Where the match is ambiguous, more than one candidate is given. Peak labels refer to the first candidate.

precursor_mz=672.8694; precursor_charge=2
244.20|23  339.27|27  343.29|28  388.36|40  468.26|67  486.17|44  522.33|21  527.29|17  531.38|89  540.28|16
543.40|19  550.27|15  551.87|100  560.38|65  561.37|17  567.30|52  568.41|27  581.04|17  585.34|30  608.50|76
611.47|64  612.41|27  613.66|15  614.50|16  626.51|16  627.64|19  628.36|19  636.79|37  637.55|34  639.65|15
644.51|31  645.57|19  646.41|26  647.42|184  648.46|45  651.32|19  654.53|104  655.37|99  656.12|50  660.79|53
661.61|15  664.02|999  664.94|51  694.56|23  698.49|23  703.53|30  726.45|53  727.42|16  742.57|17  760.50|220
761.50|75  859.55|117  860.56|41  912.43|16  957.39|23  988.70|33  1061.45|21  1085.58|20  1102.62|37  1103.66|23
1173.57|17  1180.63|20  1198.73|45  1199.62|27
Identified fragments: y3 +KIK = 388.36, y5 +GD = 560.38, y6 +S = 647.42, y7 +L = 760.50, y8 +V = 859.55, y9 +E = 988.70, y10 +N = 1102.62, y10++ = 551.87, y11++ +L = 608.50, b4 = 486.17, b5 +V = 585.34, b6 +L = 698.49, b9 +SGD = 957.39, b3-H2O = 339.27, b4-H2O = 468.26, b5-H2O = 567.30, b11-H2O = 1180.63, prec-H2O++ = 664.02, y5 isotope = 561.37, y6 isotope = 648.46, y7 isotope = 761.50, y8 isotope = 860.56, y10 isotope = 1103.66
Proposed peptides:
1. ELNEVLSGDKIK 99%
PTMs: none
Calculated monoisotopic mass: 1343.7296 Da
Precursor mass error: -4.0 ppm
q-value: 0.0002
Precursor neutral mass: 1343.724 Da
Residues whose order the peaks leave open: G8-D9, K10-K12

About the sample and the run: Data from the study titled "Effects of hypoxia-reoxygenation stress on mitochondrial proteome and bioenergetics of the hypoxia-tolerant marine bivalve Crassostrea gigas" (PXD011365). The specimen is from Magallana gigas. Experimental condition: material: gill mitochondria; extract: phosphoprotein-enriched mitochondrial proteins. Enzymatic digestion was performed using trypsin. MS2 resolution: low (0.5 m/z tolerance).